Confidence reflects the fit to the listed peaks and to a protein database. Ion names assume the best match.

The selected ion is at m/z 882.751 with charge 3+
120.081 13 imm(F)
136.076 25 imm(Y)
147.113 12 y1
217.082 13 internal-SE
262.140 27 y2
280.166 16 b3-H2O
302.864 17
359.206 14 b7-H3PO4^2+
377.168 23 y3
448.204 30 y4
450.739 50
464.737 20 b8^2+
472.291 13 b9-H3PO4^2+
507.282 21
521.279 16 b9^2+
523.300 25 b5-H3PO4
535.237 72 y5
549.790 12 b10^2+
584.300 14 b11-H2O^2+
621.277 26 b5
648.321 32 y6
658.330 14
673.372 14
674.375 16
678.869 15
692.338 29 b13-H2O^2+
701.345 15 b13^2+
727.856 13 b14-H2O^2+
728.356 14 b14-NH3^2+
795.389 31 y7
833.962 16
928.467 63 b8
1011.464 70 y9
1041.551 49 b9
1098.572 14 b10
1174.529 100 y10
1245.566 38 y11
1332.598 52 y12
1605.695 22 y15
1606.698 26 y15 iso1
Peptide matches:
#1 SPLRS(+79.97)PPLIGSESAYESFLSADDK (0.50)
#2 S(+79.97)PLRSPPLIGSESAYESFLSADDK (0.45)
The fragments leave the site open.
Protein match: Microtubule-associated protein 1B (MAP1B, P46821)
Protein's organism: Homo sapiens

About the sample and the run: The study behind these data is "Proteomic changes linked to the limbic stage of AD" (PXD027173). This sample is of Homo sapiens origin. Recorded for this sample: material: brain tissue, entorhinal cortex; clinical group: Alzheimer's disease (Braak stage III-IV); extract: Fe(III)-IMAC phosphopeptide enrichment. Digestion was done with trypsin. For these measurements the instrument was Q Exactive HF and fragmentation was done by HCD.